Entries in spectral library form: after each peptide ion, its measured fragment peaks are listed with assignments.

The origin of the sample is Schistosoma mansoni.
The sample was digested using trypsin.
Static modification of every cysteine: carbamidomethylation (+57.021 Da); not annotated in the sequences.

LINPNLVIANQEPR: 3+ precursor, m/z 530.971
110.071 5
120.081 7
129.102 20
136.076 6
147.113 3
157.134 17 IA-CO internal
175.119 11 y1
181.097 4
185.129 16 IA internal
195.077 5
199.108 4
199.181 27 a2
201.123 3
212.103 27 NP internal
214.119 4
227.175 10 b2
228.135 5 IN internal
242.187 4
255.145 16 y2-NH3
256.166 7
272.172 49 y2
274.119 4
292.093 4
294.182 6
299.208 4
310.176 6
312.192 3
325.187 20 INP internal
326.147 6 NPN internal
327.203 6 NLV internal
341.218 11 b3
371.167 2
401.215 4 y3
422.206 5
424.257 9 PNLV internal
439.230 13 INPN internal
440.287 9 NLVI internal
450.198 3
512.246 3 y4-NH3
521.273 5
529.274 11 y4
535.288 6 b5-NH3
538.299 4
552.313 22 b5
621.361 32
626.288 9 y5-NH3
634.357 4
637.401 3 a6
643.315 41 y5
648.375 11 b6-NH3
651.383 8
665.398 23 b6
697.326 12 y6-NH3
714.352 70 y6
747.443 8 b7-NH3
764.464 9 b7
798.444 3
810.409 8 y7-NH3
827.437 100 y7
876.518 10
926.504 19 y8
947.559 3
1039.588 8 y9
1598.750 12
Chance of being right: 99%

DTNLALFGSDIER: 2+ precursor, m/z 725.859
101.068 29
102.055 24 Imm-E
110.071 62
120.081 100 Imm-F
129.102 80
130.086 34
136.076 66
143.118 13
147.113 44
149.023 22
155.081 13
159.076 27
173.129 15
175.119 67 y1
183.149 17
187.072 26
187.144 15
197.128 19
199.071 21 b2-H2O
199.180 12
200.140 18
201.123 22
211.143 15
215.139 24
217.082 15 b2
223.108 24
228.134 19
229.117 15
242.149 15
243.134 13
245.076 25
254.150 9
258.144 14
274.119 9
289.161 7
302.098 19
313.114 16 b3-H2O
314.145 10
315.176 15
317.174 33
331.125 26 b3
354.149 8
371.167 13
390.198 19
417.247 21 y3
423.198 12
444.209 14 b4
475.225 15
487.206 17
498.218 7 b5-NH3
597.337 8
632.341 12
676.324 29 y6
689.360 18
729.347 9
776.383 7
823.393 59 y7
832.417 7 b8
909.433 9
920.420 8
936.477 47 y8
947.452 10
1007.516 45 y9
1018.491 15
Chance of being right: 99%